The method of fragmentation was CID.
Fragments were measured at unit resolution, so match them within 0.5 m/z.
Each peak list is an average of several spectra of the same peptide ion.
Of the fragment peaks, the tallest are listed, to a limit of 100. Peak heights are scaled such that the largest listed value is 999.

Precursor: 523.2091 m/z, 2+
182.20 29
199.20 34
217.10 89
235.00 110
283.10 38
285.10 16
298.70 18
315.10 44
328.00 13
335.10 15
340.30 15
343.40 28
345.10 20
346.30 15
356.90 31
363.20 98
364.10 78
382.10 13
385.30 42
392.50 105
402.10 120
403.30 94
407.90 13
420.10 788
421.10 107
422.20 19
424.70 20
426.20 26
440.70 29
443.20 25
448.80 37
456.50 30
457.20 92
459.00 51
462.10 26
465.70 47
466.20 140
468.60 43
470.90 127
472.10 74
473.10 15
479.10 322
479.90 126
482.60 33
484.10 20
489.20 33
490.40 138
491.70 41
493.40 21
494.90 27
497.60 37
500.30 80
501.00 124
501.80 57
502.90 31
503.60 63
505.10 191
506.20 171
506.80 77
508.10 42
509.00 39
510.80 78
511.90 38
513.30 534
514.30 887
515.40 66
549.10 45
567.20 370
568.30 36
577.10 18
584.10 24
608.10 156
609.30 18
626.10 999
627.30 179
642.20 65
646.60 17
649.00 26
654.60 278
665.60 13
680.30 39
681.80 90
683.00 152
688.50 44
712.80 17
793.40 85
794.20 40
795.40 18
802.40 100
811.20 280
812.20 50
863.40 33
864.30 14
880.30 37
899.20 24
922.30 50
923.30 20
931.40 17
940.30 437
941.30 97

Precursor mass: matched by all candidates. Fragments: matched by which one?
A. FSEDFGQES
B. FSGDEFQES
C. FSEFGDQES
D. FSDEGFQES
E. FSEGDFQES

Answer: A

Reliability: confident, 99%
Matched peaks:
626.10	b5
514.30	precursor-H2O++
420.10	y4
940.30	b8
567.20	y5
479.10	b4
811.20	y7 or b7
608.10	b5-H2O
402.10	y4-H2O
235.00	y2 or b2
421.10	y4 M+1
363.20	y3
941.30	b8 M+1
217.10	b2-H2O
364.10	b3
922.30	b8-H2O
549.10	y5-H2O
880.30	y8-H2O
568.30	y5 M+1
345.10	y3-H2O